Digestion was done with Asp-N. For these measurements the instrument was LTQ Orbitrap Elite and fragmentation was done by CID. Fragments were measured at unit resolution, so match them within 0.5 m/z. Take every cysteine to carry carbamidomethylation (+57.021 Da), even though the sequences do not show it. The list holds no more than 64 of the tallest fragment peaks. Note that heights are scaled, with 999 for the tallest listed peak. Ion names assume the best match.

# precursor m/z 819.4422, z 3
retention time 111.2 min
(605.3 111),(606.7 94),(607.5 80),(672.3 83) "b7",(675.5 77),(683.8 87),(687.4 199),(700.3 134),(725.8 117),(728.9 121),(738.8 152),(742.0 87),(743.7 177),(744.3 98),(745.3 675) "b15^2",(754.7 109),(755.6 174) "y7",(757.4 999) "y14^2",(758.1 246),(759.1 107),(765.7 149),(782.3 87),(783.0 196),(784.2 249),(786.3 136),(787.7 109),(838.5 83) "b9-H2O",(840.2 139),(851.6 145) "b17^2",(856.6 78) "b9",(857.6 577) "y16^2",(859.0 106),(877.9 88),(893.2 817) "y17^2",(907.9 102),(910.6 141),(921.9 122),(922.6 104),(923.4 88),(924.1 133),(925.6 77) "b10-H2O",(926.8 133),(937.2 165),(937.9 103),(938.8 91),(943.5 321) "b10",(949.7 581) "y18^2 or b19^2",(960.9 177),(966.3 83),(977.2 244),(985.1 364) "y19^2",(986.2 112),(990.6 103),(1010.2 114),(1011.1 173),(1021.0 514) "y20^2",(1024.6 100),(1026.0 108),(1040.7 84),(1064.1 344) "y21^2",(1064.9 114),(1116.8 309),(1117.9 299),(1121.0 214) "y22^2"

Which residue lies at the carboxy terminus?
Alanine [A].

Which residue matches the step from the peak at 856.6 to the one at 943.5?
Observed 86.9, residue mass 87.0, matched to serine (S).

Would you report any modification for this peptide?
No, none.

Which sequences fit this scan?
DTLSAALALSGEDLMGRPVRITVA (confidence 0.99)

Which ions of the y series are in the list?
y7, y14, y16, y17, y19, y20, y21 and y22.

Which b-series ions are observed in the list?
b7, b9, b10, b15 and b17.